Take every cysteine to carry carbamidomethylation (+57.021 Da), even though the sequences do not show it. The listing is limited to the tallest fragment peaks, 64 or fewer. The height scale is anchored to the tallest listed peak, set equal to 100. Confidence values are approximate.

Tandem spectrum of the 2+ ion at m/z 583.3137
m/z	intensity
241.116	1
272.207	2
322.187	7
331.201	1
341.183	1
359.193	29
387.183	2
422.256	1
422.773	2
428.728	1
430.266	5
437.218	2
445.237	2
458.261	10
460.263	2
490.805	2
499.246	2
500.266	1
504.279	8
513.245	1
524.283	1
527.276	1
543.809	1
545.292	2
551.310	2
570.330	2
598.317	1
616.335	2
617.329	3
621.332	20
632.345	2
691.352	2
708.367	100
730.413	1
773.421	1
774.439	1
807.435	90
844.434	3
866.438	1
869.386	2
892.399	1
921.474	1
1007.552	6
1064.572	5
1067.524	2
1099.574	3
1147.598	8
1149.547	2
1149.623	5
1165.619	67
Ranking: {"TGK[+72.0211]VSAIDFR": "90%"}
Modified residues: lactylation on K3
Chemical formula: C51H84N14O17
Precursor error: -0.9 ppm
Backbone bonds with an ion: 8 of 9
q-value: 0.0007
Neutral mass: 1164.613 Da
Residues whose order the peaks leave open: F9-R10
Ions assigned: [(322.187, "y_2"), (331.201, "a_3"), (341.183, "b_3-H2O"), (359.193, "b_3"), (430.266, "a_4"), (437.218, "y_3"), (458.261, "b_4"), (504.279, "y_8 2+"), (527.276, "b_5-H2O"), (545.292, "b_5"), (598.317, "b_6-H2O"), (616.335, "b_6"), (621.332, "y_5"), (708.367, "y_6"), (807.435, "y_7"), (844.434, "b_8"), (1007.552, "y_8"), (1064.572, "y_9"), (1165.619, "precursor")]

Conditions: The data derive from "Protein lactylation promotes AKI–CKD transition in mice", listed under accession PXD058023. Organism(s): Mus musculus. Experimental condition: material: kidney. Digestion of the proteins employed trypsin. Measurements were performed with timsTOF Pro as the instrument. These are deconvoluted peaks, so an ion of higher charge, the precursor included, can appear at its 1+ m/z.